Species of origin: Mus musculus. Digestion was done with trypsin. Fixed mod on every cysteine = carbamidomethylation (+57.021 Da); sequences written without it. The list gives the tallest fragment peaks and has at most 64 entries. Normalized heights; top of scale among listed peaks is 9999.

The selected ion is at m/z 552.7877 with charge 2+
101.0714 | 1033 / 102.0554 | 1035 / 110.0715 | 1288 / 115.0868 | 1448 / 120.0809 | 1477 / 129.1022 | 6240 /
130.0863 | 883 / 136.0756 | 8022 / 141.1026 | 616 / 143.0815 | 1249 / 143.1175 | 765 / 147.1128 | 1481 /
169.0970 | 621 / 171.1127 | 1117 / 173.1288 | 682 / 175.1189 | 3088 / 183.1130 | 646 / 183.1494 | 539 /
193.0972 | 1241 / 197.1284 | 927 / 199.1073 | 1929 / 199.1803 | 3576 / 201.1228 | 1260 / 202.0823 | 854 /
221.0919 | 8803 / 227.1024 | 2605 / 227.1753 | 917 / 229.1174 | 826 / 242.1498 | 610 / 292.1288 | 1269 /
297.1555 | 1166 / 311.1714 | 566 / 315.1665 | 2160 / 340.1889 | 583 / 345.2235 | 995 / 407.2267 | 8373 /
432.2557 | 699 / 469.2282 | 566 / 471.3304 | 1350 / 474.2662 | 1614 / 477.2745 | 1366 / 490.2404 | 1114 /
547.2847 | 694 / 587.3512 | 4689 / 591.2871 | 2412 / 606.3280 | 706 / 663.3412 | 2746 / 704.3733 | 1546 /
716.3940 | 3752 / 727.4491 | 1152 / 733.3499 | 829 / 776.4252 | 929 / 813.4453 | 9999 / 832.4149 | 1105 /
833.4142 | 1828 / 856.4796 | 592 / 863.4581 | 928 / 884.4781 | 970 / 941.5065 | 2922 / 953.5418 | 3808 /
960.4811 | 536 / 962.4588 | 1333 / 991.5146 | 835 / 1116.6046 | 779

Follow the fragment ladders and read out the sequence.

The 2+ precursor at m/z 552.7877 corresponds to a neutral mass of 1103.561 Da.

Stepping through the y ions from the C-terminus, beginning from water plus a proton (19.018):
y1 175.1189: +156.1011 = R
y3 345.2235: +170.1046 = a gap (could be A + V, or G + L/I, in either order)
y4 474.2662: +129.0427 = E
y5 587.3512: +113.0850 = L/I
y6 716.3940: +129.0428 = E
y7 813.4453: +97.0513 = P
y8 884.4781: +71.0328 = A
y9 941.5065: +57.0284 = G
MH+ - last y ion: 163.06 = Y

The b series is read from the N-terminus and starts from a proton (1.007):
b2 221.0919: +220.0846 = a gap (could be G + Y, in either order)
b3 292.1288: +71.0369 = A

Putting the steps together: YGAPELE{170.1046}R. This is not a full sequence. L is written for L/I.

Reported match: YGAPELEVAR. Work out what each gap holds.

- VA: calculated 170.106, observed 170.1046
Whole peptide: calculated 1103.561 Da, measured 1103.561.

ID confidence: 99%
Identified fragments: 175.12 -> y(1); 345.22 -> y(3); 474.27 -> y(4); 587.35 -> y(5); 716.39 -> y(6); 813.45 -> y(7); 407.23 -> y(7)(2+); 884.48 -> y(8); 941.51 -> y(9); 221.09 -> b(2); 292.13 -> b(3); 193.10 -> a(2); 141.10 -> internal AP-CO; 143.12 -> internal VA-CO; 169.10 -> internal AP; 171.11 -> internal VA; 199.11 -> internal PE-CO; 201.12 -> internal EV-CO; 227.10 -> internal PE; 229.12 -> internal EV; 340.19 -> internal PEL; 469.23 -> internal PELE; 102.06 -> Imm-E; 136.08 -> Imm-Y
Probably co-isolated: LINSLYPEGQAPVKK, 3+, precursor 552.98. Ions: 147.11 -> y(1); 227.18 -> b(2); 471.33 -> y(4); 727.45 -> y(7); 953.54 -> y(9); 1116.60 -> y(10)